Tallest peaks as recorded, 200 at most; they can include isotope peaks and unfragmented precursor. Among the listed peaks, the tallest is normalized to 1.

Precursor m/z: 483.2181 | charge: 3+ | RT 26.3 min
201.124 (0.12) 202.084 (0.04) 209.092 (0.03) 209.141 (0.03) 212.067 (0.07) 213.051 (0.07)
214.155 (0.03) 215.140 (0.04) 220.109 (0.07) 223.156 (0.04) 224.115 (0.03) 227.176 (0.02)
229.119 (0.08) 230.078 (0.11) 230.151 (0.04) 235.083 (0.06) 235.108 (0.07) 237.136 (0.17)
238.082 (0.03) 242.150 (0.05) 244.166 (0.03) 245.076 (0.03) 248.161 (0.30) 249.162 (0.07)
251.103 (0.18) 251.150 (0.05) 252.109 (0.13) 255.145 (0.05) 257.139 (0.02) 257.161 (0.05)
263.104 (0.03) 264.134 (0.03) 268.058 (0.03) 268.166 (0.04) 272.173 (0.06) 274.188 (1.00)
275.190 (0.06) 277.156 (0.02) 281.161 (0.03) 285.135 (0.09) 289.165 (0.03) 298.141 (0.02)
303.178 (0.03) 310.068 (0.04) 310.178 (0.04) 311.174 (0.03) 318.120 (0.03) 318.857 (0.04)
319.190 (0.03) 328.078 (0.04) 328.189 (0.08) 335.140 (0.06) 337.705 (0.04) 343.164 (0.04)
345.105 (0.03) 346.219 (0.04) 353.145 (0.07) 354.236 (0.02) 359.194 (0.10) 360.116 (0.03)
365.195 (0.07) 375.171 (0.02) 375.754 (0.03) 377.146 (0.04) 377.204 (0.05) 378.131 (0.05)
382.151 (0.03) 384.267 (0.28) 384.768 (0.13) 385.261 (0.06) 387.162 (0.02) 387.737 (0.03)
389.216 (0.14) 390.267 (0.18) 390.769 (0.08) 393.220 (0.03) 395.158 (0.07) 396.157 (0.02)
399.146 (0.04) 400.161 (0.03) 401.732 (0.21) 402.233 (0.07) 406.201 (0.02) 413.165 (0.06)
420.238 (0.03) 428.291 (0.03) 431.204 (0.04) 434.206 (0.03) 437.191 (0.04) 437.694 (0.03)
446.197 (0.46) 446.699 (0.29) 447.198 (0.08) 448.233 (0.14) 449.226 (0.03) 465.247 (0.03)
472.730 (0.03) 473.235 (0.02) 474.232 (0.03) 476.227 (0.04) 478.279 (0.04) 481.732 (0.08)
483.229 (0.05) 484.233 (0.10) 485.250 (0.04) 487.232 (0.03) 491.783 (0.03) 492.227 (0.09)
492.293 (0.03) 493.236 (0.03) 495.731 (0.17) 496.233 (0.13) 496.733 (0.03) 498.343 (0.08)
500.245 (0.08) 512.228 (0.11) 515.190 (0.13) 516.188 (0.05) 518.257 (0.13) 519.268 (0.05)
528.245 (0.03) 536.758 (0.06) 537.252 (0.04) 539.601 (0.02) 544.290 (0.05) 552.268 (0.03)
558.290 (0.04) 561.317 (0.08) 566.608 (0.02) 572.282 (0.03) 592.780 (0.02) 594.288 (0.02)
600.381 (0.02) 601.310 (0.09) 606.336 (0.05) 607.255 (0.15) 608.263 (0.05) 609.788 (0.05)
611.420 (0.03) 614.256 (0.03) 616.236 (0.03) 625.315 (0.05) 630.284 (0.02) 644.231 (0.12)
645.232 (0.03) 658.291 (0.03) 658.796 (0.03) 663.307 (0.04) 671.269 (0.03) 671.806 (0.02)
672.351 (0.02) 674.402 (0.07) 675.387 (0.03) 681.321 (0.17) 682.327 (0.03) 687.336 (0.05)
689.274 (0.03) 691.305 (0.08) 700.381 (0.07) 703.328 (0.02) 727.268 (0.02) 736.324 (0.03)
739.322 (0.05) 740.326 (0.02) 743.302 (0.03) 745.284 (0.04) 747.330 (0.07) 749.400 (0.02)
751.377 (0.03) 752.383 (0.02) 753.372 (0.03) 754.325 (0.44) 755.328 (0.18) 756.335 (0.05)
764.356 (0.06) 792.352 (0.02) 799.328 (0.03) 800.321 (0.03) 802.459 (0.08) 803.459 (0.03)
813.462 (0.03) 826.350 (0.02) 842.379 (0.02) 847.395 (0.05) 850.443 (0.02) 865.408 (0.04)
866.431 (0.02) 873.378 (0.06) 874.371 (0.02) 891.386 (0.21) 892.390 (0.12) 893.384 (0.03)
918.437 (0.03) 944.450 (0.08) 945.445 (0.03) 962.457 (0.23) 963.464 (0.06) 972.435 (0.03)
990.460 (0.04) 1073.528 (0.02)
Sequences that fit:
1. DNDLVHFDDETK [very strong]
Formula: C61H90N16O25
Calculated mass: 1446.6263 Da
Precursor mass error: +4.3 ppm
Explained intensity: 31%
Cleavages seen: 9 of 11
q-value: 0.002
Protein's organism: Galleria mellonella
Specificity: one end was not made by the enzyme
Residues whose order the peaks leave open: D1-N2, T11-K12
Ion assignments: 202.084 is a2 | 212.067 is b2-H2O | 213.051 is b2-NH3 | 230.078 is b2 | 230.151 is y2-H2O | 248.161 is y2 | 249.162 is y2 M+1 | 328.078 is b3-NH3 | 328.189 is int DLV | 343.164 is int NDL | 345.105 is b3 | 359.194 is y3-H2O | 377.204 is y3 | 378.131 is int FDD | 400.161 is int HFD | 437.191 is y7-H2O++ | 437.694 is y7-H2O++ M+1 | 446.197 is y7++ | 446.699 is y7++ M+1 | 447.198 is y7++ M+2 | 465.247 is int DLVH | 492.227 is y4 | 495.731 is y8++ | 496.233 is y8++ M+1 | 496.733 is y8++ M+2 | 515.190 is int HFDD | 516.188 is int HFDD M+1 | 552.268 is y9++ | 607.255 is y5 | 608.263 is y5 M+1 | 609.788 is y10++ | 658.291 is y11-NH3++ | 658.796 is y11-NH3++ M+1 | 754.325 is y6 | 755.328 is y6 M+1 | 756.335 is y6 M+2 | 873.378 is y7-H2O | 891.386 is y7 | 892.390 is y7 M+1 | 990.460 is y8

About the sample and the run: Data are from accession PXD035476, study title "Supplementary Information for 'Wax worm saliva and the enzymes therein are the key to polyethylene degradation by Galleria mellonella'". The sample was obtained from Galleria mellonella. Sample conditions: material: saliva; time: larva; medium: beeswax. The protease used was trypsin. Acquired on Q Exactive HF.